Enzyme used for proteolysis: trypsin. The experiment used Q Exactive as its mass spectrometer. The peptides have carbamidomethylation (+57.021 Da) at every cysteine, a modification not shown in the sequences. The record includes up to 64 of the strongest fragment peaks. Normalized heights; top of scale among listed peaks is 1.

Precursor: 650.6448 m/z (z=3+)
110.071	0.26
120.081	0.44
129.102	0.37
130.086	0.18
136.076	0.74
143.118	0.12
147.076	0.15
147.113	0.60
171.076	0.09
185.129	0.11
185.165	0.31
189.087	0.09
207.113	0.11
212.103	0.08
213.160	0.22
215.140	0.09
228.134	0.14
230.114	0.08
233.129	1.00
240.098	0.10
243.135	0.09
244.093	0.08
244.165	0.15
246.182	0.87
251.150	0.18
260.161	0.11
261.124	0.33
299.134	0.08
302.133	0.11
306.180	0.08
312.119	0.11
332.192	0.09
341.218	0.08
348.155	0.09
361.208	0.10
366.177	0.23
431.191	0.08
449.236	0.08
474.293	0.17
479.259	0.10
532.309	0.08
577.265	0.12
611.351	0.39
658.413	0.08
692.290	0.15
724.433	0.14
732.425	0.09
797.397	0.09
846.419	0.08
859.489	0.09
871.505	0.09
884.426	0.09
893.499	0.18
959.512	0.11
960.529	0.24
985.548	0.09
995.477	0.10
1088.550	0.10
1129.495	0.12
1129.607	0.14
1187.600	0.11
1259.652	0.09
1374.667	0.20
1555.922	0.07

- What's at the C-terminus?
  Lysine, symbol K.

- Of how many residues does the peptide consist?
  The peptide is 17 residues long.

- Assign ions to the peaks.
  * 147.113 = y1 +K
* 246.182 = y2 +V
* 361.208 = y3 +D
* 474.293 = y4 +I
* 611.351 = y5 +H
* 306.180 = y5++
* 724.433 = y6 +L
* 871.505 = y7 +F
* 985.548 = y8 +N
* 1129.607 = y10 +SG
* 261.124 = b2 +PY
* 348.155 = b3 +S
* 577.265 = b5 +TQ
* 692.290 = b6 +D
* 129.102 = y1-H2O
* 130.086 = y1-NH3
* 431.191 = b4-H2O
* 233.129 = a2
* 171.076 = int(ST-H2O)
* 189.087 = int(ST)
* 212.103 = int(TQ-H2O)
* 230.114 = int(TQ)
* 244.093 = int(QD)
* 251.150 = int(LH)
* 366.177 = int(HID)
* 479.259 = int(LHID)
* 110.071 = immonium H
* 120.081 = immonium F
* 136.076 = immonium Y

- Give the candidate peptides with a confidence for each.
  PYSTQDESGNFLHIDVK, 99%